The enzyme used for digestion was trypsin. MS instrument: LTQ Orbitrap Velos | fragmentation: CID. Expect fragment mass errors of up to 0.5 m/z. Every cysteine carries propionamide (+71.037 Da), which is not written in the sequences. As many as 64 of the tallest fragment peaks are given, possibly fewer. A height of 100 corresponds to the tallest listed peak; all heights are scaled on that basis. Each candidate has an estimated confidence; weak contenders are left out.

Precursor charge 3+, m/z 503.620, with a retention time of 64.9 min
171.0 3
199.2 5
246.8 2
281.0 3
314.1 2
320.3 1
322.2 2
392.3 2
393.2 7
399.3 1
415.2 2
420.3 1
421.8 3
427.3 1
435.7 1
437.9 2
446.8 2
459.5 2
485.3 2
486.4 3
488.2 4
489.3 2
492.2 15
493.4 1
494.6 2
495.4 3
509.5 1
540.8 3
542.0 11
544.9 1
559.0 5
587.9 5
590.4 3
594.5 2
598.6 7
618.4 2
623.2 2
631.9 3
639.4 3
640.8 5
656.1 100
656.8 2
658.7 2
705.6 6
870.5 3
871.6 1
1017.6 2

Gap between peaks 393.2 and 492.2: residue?
With a residue mass of 99.1, valine (V) matches the gap of 99.0.

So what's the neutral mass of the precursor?
In daltons, 1507.838, from (m/z − 1.00728) × 3.

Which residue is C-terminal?
It is arginine (R).

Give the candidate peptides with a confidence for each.
VVDISDKLFVAFR (confidence 0.99)

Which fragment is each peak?
393.2 y3, 492.2 y4, 639.4 y5, 542.0 y9²⁺, 598.6 y10²⁺, 656.1 y11²⁺, 705.6 y12²⁺, 199.2 b2, 870.5 b8, 1017.6 b9, 559.0 b10²⁺, 486.4 a5, 493.4 y4 iso1, 871.6 b8 iso1

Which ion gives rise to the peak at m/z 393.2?
Peak at m/z 393.2, assigned y3: the last 3 residues (AFR), charge 1+.

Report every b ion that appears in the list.
b2, b8, b9 and b10.

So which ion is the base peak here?
The ion y11²⁺ accounts for m/z 656.1: the last 11 residues (DISDKLFVAFR), charge 2+.